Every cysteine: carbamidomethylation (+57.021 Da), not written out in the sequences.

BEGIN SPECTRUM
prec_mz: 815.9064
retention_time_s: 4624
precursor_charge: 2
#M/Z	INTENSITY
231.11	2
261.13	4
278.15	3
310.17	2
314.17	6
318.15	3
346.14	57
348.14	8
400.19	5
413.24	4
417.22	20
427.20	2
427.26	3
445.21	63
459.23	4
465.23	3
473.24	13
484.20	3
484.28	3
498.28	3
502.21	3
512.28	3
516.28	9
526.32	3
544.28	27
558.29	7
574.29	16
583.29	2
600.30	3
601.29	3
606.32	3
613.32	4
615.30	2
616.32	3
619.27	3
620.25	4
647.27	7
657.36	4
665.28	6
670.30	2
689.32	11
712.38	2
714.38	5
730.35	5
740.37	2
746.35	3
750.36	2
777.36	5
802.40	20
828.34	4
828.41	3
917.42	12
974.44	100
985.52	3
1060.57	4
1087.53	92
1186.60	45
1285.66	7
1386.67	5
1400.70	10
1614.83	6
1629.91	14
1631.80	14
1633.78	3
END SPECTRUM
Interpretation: VMDVVIGDIDTYYK
Match confidence: high
Elemental formula: C74H115N15O24S | Theoretical neutral mass: 1629.7960 Da | Explained intensity: 75% | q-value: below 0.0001 | Neutral mass: 1629.798 Da
Peaks accounted for:
231.11 → b2
310.17 → y2
314.17 → internal-DVV
318.15 → a3
346.14 → b3
417.22 → a4
427.20 → b4-H2O
445.21 → b4
473.24 → y3
516.28 → a5
544.28 → b5
574.29 → y4
657.36 → b6
689.32 → y5
714.38 → b7
802.40 → y6
917.42 → y7
974.44 → y8
1087.53 → y9
1186.60 → y10
1285.66 → y11
1400.70 → y12

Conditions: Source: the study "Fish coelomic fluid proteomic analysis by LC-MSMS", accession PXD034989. The enzyme used for digestion was trypsin. What were the spectra measured on? timsTOF Pro.